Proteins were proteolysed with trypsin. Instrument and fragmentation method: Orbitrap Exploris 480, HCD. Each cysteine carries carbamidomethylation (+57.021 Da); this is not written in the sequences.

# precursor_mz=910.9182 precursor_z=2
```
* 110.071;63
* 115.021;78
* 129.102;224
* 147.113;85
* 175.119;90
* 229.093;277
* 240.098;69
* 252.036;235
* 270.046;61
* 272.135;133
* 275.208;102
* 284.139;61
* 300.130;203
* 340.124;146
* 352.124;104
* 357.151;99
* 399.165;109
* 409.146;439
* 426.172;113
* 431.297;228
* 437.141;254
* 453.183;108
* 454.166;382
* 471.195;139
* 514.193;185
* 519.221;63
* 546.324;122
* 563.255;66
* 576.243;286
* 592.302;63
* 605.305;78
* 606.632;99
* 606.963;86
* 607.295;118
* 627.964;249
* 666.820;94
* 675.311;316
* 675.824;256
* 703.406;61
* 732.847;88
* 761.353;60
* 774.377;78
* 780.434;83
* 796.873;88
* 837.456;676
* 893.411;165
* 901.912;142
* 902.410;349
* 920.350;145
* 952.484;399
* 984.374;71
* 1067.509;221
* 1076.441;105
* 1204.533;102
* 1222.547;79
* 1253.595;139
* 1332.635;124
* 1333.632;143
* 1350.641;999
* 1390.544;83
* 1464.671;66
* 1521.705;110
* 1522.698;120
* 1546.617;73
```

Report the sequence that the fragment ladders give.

Precursor neutral mass is 1819.822 Da (m/z 910.9182, charge state 2+).

y ions read from the C-terminal end; the starting point is water plus a proton (19.018):
y1 147.113: +128.095 = K
y2 275.208: +128.095 = K
y 431.297: +156.089 = a gap, perhaps R, or G + V
y 546.324: +115.027 = D
y 780.434: +234.110 = a gap, perhaps A + Y, or F + S, or H + P
y 837.456: +57.022 = G
y 952.484: +115.028 = D
y 1067.509: +115.025 = D
y 1253.595: +186.086 = W
y 1350.641: +97.046 = P
y 1521.705: +171.064 = a gap, perhaps G + N
The gap from the last y ion to the whole peptide (MH+) is 299.12, which corresponds to an unassigned stretch

b-ion ladder, read starting at the N-terminus, from a single proton (1.007):
b 229.093: +228.086 = a gap, perhaps M + P, or N + N
b 300.130: +71.037 = A
b 357.151: +57.021 = G
b 471.195: +114.044 = N
b 984.374: +513.179 = an unassigned stretch
b 1390.544: +406.170 = an unassigned stretch
b 1546.617: +156.073 = a gap, perhaps G + V
From the last b ion to the whole peptide (MH+ - H2O): 256.20 = a mass that would fit K + K

These singly charged ions give only part of the sequence: (228.086 Da)AGNPWDDG(234.110 Da)D(156.073 Da)KK.

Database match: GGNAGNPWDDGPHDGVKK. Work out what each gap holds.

Gap 228.086 -> GGN (228.086)
Gap 234.110 -> PH (234.112)
Gap 156.073 -> GV (156.090)
Whole peptide: calculated 1819.824 Da, measured 1819.822.

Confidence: secure
Peak labels:
m/z 147.113: y1
m/z 275.208: y2
m/z 431.297: y4
m/z 546.324: y5
m/z 780.434: y7
m/z 837.456: y8
m/z 952.484: y9
m/z 1067.509: y10
m/z 1253.595: y11
m/z 1350.641: y12
m/z 675.824: y12^2+
m/z 732.847: y13^2+
m/z 1521.705: y14
m/z 761.353: y14^2+
m/z 796.873: y15^2+
m/z 229.093: b3
m/z 300.130: b4
m/z 357.151: b5
m/z 471.195: b6
m/z 984.374: b10
m/z 1390.544: b14
m/z 1546.617: b16
m/z 129.102: y1-H2O
m/z 1332.635: y12-H2O
m/z 666.820: y12-H2O^2+
m/z 340.124: b5-NH3
m/z 453.183: b6-H2O
m/z 454.166: b6-NH3
m/z 272.135: a4
m/z 901.912: prec-H2O^2+
m/z 902.410: prec-NH3^2+
m/z 284.139: int(PW)
m/z 399.165: int(PWD)
m/z 514.193: int(PWDD)
m/z 110.071: imm(H)
m/z 1333.632: y12-H2O iso1
m/z 1522.698: y14 iso1